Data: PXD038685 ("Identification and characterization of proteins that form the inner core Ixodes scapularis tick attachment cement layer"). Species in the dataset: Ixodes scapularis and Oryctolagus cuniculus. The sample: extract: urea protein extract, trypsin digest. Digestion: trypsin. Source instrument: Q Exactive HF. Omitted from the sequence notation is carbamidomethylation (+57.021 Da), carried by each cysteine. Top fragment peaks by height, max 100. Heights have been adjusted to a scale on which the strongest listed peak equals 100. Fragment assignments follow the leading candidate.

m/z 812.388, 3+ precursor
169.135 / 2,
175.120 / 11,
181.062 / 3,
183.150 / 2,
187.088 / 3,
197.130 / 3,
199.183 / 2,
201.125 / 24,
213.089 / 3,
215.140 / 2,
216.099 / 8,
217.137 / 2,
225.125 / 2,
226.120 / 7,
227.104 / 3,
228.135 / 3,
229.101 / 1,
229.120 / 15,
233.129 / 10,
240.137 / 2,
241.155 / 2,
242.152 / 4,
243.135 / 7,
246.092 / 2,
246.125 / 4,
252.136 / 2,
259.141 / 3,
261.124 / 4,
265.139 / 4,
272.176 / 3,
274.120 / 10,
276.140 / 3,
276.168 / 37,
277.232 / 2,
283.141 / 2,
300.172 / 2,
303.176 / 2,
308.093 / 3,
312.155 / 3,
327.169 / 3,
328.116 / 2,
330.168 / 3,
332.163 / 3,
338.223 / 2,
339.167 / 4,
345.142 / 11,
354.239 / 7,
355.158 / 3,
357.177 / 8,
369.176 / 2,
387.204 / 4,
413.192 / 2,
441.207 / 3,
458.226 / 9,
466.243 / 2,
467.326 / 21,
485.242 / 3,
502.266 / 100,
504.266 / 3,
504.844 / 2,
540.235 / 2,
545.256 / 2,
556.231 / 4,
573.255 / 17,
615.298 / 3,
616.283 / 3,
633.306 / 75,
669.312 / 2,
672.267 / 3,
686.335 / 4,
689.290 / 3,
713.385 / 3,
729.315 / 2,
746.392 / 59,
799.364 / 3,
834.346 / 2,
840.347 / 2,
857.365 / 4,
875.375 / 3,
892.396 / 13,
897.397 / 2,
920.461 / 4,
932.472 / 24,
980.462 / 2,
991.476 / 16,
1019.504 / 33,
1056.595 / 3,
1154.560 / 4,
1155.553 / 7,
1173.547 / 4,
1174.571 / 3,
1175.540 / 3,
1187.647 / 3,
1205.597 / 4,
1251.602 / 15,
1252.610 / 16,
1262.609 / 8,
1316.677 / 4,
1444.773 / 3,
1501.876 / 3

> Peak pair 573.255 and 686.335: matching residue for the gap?
The difference is 113.080, which corresponds to leucine or isoleucine (L/I), residue mass 113.084.

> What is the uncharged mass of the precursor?
In daltons, 2434.142, from (m/z − 1.00728) × 3.

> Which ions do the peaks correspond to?
175.120 is y1 | 197.130 is int IT-18 | 201.125 is a2 | 215.140 is int IT | 216.099 is int TN | 225.125 is int EI-18 | 227.104 is int PE | 228.135 is int LN | 229.101 is int MP | 229.120 is b2 | 243.135 is int EI | 246.092 is int NM | 246.125 is int WS-28 | 259.141 is y2-17 | 272.176 is int WL-28 | 274.120 is int WS | 276.168 is y2 | 300.172 is int WL | 312.155 is b3-18 | 330.168 is b3 | 339.167 is int NEI-18 | 345.142 is int TNE | 357.177 is int NEI | 387.204 is y3-18 | 458.226 is y7-17(2+) | 485.242 is y4-17 | 502.266 is y4 | 545.256 is a5 | 556.231 is b5-17 | 573.255 is b5 | 615.298 is y5-18 | 616.283 is y5-17 | 633.306 is y5 | 669.312 is b6-17 | 686.335 is b6 | 746.392 is y6 | 932.472 is y7 | 1019.504 is y8 | 1173.547 is b10 | 1262.609 is y10

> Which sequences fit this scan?
DITNEIELNMGWSWLMPETR - 99%

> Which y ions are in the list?
y1, y2, y4, y5, y6, y7, y8 and y10.

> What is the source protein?
Putative vitellogenin-1 (A0A4D5RFE2, Ixodes scapularis), residues 634 to 653.